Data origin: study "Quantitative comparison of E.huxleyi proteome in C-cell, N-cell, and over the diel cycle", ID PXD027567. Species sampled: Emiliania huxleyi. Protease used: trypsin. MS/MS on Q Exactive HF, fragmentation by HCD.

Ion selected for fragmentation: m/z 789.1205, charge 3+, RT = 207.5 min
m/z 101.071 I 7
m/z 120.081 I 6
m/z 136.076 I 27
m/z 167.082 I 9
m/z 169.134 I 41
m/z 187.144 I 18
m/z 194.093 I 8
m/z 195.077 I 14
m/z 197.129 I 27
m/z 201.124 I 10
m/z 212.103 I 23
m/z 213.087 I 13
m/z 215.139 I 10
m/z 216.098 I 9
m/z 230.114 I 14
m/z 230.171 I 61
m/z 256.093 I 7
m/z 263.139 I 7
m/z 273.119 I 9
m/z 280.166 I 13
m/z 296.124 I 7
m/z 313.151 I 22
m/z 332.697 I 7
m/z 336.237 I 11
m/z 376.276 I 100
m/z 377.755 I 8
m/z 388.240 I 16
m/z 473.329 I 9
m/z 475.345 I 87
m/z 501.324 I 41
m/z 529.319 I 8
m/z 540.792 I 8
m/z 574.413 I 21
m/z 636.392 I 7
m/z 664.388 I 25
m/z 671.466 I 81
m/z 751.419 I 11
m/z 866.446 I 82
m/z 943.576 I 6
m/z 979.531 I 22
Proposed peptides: {"[+229.1629]-GTLYSDITQTIGNTPVVK[+229.1629]": "99%"}
Formula: C100[13C]8H179N23[15N]2O33; Calculated monoisotopic mass: 2364.3306 Da; Precursor error: +3.8 ppm; Matched intensity: 87%; Cleavages seen: 11 of 17
Marked peaks: imm. Q 101.071; imm. Y 136.076; int PV-CO 169.134; int TL-CO 187.144; int PV 197.129; int TQ-H2O 212.103; int TL 215.139; int NT 216.098; int TQ 230.114; intact tag 230.171; int GNT 273.119; int NTP 313.151; y4(2+) 336.237; y1 376.276; y5-H2O(2+) 377.755; b2 388.240; a3 473.329; y2 475.345; b3 501.324; y3 574.413; a4 636.392; b4 664.388; y4 671.466; b5 751.419; b6 866.446; y7 943.576; b7 979.531